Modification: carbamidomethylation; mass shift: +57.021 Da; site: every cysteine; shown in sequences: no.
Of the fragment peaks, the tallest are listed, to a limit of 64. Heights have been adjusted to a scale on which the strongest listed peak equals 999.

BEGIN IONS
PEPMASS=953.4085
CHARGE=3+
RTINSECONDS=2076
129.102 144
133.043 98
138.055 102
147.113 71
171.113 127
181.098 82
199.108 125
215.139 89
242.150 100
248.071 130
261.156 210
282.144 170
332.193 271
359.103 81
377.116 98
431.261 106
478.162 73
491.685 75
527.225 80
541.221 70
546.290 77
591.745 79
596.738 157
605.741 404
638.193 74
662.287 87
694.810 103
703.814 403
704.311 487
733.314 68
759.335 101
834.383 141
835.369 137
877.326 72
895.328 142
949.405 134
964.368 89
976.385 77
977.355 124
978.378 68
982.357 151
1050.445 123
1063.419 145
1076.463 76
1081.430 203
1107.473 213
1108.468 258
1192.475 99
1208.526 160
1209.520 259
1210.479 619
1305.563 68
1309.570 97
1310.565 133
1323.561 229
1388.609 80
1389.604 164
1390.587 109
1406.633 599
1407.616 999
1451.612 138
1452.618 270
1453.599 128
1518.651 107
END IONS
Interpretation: CSETCKESVEIQ[Deamidated]PTTGTDCQDVANK
Estimated confidence: 0.55
Runners-up: CSETCKESVEIQPTTGTDCQDVANK picked at isotope +1 - 0.05
A deamidated peptide is hard to tell from a heavier isotope of the unmodified one.
Explained peaks under the best match:
- y1, 147.113
- y2, 261.156
- y3, 332.193
- y4, 431.261
- y5, 546.290
- y7, 834.383
- y8, 949.405
- y9, 1050.445
- y10, 1107.473
- y11, 1208.526
- y12, 1309.570
- y13, 1406.633
- y13++, 703.814
- b2, 248.071
- b3, 377.116
- b4, 478.162
- b5, 638.193
- b7, 895.328
- b8, 982.357
- b8++, 491.685
- b9, 1081.430
- b9++, 541.221
- b10, 1210.479
- b10++, 605.741
- b11, 1323.561
- b11++, 662.287
- b12, 1452.618
- y1-H2O, 129.102
- y13-H2O, 1388.609
- y13-NH3, 1389.604
- y13-H2O++, 694.810
- y14-NH3, 1518.651
- y14-H2O++, 759.335
- b3-H2O, 359.103
- b7-H2O, 877.326
- b8-H2O, 964.368
- b9-H2O, 1063.419
- b10-H2O, 1192.475
- b10-H2O++, 596.738
- b11-H2O, 1305.563
- a1, 133.043
- int(VA), 171.113
- int(PT-H2O), 181.098
- int(PT), 199.108
- y13++ 13C, 704.311
- y10 13C, 1108.468
- y12 13C, 1310.565

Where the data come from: Organism: Dicentrarchus labrax. Protease for the digest: trypsin. Recorded on Orbitrap Exploris 480.